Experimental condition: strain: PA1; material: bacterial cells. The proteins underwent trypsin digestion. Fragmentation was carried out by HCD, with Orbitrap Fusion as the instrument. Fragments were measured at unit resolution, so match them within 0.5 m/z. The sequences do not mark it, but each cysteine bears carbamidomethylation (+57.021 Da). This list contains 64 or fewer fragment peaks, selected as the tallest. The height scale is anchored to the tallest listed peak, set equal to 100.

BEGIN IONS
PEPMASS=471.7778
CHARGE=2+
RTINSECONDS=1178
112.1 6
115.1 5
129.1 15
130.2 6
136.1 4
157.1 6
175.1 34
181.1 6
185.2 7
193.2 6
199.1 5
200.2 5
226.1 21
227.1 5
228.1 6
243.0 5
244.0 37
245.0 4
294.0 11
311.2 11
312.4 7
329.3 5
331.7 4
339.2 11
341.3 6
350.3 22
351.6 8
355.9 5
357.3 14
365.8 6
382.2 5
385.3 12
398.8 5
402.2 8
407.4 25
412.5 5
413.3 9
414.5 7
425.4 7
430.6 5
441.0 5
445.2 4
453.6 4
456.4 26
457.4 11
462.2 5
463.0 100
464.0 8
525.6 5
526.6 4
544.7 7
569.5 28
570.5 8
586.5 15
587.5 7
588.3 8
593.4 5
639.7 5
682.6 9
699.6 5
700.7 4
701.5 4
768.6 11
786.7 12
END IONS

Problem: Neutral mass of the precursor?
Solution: 941.541 Da, from (m/z − 1.00728) × 2.

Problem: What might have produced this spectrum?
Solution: ENILAARR, 95%

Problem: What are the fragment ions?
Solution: 157.1 y1-H2O, 175.1 y1, 226.1 b2-H2O, 244.0 b2, 294.0 y5++, 329.3 a3, 339.2 b3-H2O, 350.3 y6++, 357.3 b3, 402.2 y3, 407.4 y7++, 456.4 y4-NH3, 463.0 parent-H2O++, 586.5 y5, 587.5 y5 13C, 682.6 y6-NH3, 699.6 y6, 768.6 b7

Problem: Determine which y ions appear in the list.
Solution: y1, y3, y5, y6 and y7.

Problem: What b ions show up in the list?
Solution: b2, b3 and b7.

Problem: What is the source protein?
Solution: Homospermidine synthase (KEC54_11670, A0AAX3WKM8), residues 145 to 152; number of other genes with the same peptide: 2.

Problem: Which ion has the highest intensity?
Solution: The m/z 463.0 peak is parent-H2O++, meaning the whole peptide after loss of water.